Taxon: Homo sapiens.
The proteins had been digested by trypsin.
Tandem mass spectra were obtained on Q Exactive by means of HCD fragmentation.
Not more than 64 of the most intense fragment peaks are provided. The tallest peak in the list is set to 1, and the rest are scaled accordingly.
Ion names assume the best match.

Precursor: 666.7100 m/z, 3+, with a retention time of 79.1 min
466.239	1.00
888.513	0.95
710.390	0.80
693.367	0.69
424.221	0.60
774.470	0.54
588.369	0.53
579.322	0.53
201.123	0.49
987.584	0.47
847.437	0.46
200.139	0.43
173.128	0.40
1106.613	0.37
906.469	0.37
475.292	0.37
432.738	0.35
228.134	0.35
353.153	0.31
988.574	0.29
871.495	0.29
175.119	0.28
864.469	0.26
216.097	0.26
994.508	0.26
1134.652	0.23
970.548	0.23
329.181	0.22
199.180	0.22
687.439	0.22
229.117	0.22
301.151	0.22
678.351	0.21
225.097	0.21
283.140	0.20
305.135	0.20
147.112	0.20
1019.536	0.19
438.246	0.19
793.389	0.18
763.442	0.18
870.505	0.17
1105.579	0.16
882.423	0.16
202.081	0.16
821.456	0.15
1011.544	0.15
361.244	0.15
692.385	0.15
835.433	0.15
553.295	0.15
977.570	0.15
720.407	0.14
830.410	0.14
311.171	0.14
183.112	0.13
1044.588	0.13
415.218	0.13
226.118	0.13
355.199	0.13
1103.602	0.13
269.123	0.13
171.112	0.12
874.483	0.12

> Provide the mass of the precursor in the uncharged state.
M = (m/z − 1.00728) × 3 = 1997.108 Da.

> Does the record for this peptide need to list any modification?
Yes, as follows: carbamylation on K7.

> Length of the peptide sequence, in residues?
Length: 17 residues.

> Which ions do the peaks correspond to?
m/z 147.112: y1
m/z 200.139: IN-CO internal
m/z 202.081: NS internal
m/z 216.097: SQ internal
m/z 225.097: b2
m/z 228.134: IN internal
m/z 283.140: VNS-H2O internal
m/z 301.151: VNS internal
m/z 311.171: SQI-H2O internal
m/z 329.181: SQI internal
m/z 353.153: b3
m/z 361.244: y3
m/z 424.221: b7-NH3++
m/z 432.738: b7++
m/z 438.246: a4
m/z 466.239: b4
m/z 475.292: y4
m/z 579.322: b5
m/z 588.369: y5
m/z 687.439: y6
m/z 693.367: b6
m/z 710.390: y12++
m/z 774.470: y7
m/z 847.437: b7-NH3
m/z 864.469: b7
m/z 870.505: y8-H2O
m/z 871.495: y8-NH3
m/z 888.513: y8
m/z 970.548: y9-NH3
m/z 987.584: y9
m/z 994.508: b8-NH3
m/z 1011.544: b8
m/z 1134.652: y10

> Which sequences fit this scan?
HSQIINK(+43.01)FVNSVINTLK [very likely, 90%]